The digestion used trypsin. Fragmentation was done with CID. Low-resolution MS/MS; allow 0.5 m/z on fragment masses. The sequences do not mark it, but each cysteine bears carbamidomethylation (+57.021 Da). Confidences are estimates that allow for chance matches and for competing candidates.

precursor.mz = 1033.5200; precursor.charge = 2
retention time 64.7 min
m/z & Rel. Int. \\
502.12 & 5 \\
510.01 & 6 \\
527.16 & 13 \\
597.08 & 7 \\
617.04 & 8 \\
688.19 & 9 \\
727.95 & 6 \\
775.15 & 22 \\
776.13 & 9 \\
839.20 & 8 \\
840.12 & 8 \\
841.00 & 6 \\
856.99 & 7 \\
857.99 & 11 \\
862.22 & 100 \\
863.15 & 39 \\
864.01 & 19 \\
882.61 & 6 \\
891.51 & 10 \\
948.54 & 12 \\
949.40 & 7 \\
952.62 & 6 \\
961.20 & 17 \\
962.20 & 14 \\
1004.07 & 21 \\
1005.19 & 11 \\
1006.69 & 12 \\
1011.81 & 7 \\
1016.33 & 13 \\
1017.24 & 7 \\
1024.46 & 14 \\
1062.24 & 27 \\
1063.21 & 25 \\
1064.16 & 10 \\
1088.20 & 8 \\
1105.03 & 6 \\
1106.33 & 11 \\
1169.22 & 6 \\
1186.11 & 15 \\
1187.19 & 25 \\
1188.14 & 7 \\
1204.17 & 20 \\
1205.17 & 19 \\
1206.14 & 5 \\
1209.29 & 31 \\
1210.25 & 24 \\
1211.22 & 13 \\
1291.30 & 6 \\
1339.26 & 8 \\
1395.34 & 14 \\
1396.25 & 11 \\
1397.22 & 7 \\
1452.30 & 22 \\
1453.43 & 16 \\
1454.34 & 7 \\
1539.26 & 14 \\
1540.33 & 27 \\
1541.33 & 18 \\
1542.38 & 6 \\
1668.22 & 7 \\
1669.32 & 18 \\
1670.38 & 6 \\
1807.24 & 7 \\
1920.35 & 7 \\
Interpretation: VANIESGGEFTVSSADEILK
Conf.: near certain
Modified residues: none
Molecular formula: C89H144N22O34
Calculated mass: 2065.0215 Da
Error: +1.9 ppm
Matched intensity: 65%
Bond coverage: 14 of 19
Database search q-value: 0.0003
Order not fixed by the main ion series: V1-A2, I4-E5, E17-K20
Peak labels: 502.12 [y4], 617.04 [y5], 688.19 [y6], 775.15 [y7], 862.22 [y8], 961.20 [y9], 1062.24 [y10], 1209.29 [y11], 1395.34 [y13], 1452.30 [y14], 1539.26 [y15], 891.51 [y17++], 948.54 [y18++], 527.16 [b5], 727.95 [b8], 856.99 [b9], 1004.07 [b10], 1105.03 [b11], 1204.17 [b12], 1291.30 [b13], 510.01 [b5-NH3], 597.08 [b6-NH3], 839.20 [b9-H2O], 840.12 [b9-NH3], 1088.20 [b11-NH3], 1186.11 [b12-H2O], 1187.19 [b12-NH3], 1024.46 [p-H2O++], 776.13 [y7 isotope], 863.15 [y8 isotope], 1005.19 [b10 isotope], 1188.14 [b12-NH3 isotope], 1210.25 [y11 isotope], 1396.25 [y13 isotope], 1453.43 [y14 isotope]